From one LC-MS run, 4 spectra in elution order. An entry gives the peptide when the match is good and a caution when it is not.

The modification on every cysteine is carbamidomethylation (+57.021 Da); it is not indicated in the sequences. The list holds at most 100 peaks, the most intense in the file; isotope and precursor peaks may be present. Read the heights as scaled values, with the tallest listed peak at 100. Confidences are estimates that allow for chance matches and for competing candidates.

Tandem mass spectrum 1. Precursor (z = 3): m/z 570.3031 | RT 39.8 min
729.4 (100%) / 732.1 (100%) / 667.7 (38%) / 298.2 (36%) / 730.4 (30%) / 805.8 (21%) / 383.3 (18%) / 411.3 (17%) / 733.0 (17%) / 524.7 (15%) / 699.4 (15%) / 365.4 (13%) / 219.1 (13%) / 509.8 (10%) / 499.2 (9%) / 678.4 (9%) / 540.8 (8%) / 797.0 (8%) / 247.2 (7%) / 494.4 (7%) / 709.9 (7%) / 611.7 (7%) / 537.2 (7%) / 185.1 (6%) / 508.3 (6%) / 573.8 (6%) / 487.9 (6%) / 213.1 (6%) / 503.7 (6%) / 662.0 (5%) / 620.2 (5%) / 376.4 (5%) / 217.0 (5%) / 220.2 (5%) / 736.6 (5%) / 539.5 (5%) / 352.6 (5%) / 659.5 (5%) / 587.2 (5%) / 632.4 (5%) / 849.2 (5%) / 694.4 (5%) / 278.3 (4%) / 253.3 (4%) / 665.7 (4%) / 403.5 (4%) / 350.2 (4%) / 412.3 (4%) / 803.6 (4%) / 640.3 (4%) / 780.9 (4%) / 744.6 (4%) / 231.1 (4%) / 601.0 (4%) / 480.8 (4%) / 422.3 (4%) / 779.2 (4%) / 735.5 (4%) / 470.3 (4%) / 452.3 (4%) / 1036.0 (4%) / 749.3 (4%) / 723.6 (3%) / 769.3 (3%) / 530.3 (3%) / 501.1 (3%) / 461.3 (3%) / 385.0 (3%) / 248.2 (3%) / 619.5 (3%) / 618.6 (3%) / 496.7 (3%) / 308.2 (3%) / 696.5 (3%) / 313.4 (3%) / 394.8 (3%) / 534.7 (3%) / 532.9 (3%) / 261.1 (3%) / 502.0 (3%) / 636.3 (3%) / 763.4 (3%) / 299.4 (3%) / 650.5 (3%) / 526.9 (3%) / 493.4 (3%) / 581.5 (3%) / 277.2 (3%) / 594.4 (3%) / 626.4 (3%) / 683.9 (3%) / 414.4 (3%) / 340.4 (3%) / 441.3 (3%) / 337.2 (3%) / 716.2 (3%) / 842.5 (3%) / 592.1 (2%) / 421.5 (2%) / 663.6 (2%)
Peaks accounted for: 494.4 y4 | 694.4 y6 +SI | 667.7 y12++ | 732.1 y13++ +E | 805.8 y14++ +F | 247.2 b2 +VF | 499.2 b9-H2O++ | 219.1 a2
Shortlist:
  VFEGNRPTNSIVFTK	uncertain, 60%

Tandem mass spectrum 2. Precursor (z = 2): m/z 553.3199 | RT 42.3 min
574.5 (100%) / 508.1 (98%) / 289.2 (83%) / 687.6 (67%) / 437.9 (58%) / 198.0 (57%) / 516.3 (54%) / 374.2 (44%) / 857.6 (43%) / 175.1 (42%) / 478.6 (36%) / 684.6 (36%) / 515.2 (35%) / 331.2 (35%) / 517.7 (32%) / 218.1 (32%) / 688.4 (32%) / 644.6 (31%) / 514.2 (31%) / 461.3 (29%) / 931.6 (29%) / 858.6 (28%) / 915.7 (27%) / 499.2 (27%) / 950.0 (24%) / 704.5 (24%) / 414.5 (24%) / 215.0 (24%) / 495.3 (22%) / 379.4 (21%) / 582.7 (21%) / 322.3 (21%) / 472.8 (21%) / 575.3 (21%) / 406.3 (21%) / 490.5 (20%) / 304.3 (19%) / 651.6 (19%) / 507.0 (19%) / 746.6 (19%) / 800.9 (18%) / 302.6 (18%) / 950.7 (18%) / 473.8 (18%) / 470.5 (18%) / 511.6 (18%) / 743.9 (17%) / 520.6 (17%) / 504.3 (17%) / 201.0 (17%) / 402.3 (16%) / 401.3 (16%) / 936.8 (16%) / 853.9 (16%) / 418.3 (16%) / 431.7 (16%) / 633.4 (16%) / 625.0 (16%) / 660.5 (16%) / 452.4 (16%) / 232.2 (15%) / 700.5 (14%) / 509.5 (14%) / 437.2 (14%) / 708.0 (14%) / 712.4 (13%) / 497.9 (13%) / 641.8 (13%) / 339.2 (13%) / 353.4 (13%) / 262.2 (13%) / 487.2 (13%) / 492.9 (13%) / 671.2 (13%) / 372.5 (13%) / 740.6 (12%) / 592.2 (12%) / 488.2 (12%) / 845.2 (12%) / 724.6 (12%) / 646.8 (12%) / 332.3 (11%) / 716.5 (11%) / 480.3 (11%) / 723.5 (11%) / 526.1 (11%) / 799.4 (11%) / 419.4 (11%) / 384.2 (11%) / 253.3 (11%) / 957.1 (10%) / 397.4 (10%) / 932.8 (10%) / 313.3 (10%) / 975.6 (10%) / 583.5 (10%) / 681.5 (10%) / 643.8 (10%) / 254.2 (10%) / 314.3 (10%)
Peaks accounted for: no ion series assigned
Shortlist: none found

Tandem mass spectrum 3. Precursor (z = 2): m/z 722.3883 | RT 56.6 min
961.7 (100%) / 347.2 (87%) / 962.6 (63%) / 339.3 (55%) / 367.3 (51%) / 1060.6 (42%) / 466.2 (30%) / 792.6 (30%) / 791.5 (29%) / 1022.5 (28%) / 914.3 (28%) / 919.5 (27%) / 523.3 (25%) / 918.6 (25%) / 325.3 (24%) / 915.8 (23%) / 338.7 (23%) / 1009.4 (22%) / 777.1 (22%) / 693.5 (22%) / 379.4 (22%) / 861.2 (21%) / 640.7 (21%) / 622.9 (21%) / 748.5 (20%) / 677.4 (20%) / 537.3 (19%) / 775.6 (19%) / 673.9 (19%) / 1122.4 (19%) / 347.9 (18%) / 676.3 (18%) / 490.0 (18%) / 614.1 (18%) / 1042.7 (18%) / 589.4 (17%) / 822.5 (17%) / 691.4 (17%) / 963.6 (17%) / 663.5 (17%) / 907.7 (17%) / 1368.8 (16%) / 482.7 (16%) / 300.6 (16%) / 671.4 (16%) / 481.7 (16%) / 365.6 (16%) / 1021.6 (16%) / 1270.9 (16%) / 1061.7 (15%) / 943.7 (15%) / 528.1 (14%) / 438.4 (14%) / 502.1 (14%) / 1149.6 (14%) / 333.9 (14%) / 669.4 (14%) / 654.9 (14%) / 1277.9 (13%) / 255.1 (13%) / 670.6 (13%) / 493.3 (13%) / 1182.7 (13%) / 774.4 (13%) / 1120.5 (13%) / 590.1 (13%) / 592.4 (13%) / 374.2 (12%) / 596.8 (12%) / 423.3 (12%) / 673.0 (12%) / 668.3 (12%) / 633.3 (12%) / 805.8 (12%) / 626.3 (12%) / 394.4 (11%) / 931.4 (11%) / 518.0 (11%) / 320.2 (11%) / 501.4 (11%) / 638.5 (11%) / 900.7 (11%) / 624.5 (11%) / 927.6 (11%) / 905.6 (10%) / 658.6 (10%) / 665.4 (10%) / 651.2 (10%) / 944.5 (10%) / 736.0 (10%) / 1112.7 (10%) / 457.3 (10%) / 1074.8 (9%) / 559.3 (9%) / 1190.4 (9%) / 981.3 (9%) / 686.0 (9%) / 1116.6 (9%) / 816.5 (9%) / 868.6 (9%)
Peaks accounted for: 423.3 y3 +TFR | 537.3 y4 +N | 693.5 y5 +R | 490.0 y8++ +GLD | 367.3 b4 | 466.2 b5 +V | 523.3 b6 +G | 907.7 b9 +LDR | 1021.6 b10 +N | 1060.6 y9-NH3 | 339.3 a4 | 438.4 a5 | 1061.7 y9-NH3 13C
Shortlist:
  [-17.0265]-QGVVVGLDRNTFR	probable, 85%
Chemical formula: C63H102N20O19 | Calculated mass: 1442.7630 Da | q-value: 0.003 | Residues the ladder does not order: Q1-V4, L7-D8, T11-R13

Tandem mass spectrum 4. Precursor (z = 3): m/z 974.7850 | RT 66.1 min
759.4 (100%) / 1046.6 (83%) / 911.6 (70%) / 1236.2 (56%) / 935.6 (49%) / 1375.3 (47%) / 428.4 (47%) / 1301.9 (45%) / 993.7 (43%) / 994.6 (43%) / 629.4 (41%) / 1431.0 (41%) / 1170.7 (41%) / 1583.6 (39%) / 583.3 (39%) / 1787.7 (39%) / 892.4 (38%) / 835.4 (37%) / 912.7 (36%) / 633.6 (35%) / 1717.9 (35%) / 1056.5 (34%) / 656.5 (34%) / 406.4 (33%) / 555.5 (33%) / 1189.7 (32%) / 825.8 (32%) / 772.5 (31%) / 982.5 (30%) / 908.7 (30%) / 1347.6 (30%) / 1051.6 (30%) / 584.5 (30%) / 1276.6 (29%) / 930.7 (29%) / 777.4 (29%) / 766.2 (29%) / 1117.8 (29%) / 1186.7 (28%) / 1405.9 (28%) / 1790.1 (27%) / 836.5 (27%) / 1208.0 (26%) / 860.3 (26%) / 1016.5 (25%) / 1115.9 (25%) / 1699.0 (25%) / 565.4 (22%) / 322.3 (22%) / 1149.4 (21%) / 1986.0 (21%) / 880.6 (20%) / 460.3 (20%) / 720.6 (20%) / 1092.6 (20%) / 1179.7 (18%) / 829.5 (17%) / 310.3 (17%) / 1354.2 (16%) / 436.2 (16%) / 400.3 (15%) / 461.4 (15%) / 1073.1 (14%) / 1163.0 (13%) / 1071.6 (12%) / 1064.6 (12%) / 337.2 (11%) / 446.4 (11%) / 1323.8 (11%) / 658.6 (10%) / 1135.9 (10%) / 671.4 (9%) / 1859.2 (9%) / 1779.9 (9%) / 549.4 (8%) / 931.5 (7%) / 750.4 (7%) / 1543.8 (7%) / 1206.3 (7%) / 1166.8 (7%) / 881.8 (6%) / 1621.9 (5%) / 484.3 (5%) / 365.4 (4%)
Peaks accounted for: 322.3 y2 +M[+15.9949]R | 720.6 y6 | 835.4 y7 +D | 892.4 y8 +G | 993.7 y9 +T | 1064.6 y10 +A | 1621.9 y17 | 1170.7 y25++ | 583.3 b6 | 1186.7 b13 | 759.4 b16++ +DDT | 1787.7 b20 | 565.4 b6-H2O | 750.4 b16-H2O++
Shortlist:
  IGDSPIPGSGAYADDTAGAAAATGDGDILM[+15.9949]R	probable, 90%
Chemical formula: C121H192N34O48S | Calculated mass: 2921.3349 Da | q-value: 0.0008 | Residues the ladder does not order: I1-I6, P7-A13, D15-T16, A17-A20, G26-L29, M30-R31

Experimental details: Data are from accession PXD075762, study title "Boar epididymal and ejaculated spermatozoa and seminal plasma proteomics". The biological source of the sample is Sus scrofa domesticus. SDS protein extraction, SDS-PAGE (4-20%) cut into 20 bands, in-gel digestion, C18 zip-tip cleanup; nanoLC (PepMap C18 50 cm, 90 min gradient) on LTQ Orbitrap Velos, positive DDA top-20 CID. Conditions of this sample: strain: Pietrain; material: epididymal spermatozoa; health: mature fertile; fraction: gel band 16; extract: SDS extraction, SDS-PAGE in-gel tryptic digest. enzyme=trypsin. Recorded with CID fragmentation (instrument: LTQ Orbitrap Velos). Fragment m/z values are accurate only to about 0.5.